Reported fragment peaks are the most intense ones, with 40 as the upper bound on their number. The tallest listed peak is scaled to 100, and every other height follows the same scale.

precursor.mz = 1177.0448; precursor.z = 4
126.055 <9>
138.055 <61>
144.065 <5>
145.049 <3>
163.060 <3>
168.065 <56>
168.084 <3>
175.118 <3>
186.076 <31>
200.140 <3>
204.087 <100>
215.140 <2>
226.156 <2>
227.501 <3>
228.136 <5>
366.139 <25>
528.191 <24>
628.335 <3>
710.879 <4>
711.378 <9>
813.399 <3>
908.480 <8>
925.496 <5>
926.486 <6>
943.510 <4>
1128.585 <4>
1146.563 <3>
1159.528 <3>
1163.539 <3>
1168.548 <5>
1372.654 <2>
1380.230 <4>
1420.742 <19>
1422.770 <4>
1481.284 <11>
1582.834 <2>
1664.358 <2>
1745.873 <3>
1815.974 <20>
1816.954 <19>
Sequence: unidentified

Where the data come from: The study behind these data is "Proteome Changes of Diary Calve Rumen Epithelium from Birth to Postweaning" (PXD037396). The sample was obtained from Bos taurus. Digestion of the proteins employed trypsin. MS/MS on Q Exactive HF, fragmentation by HCD.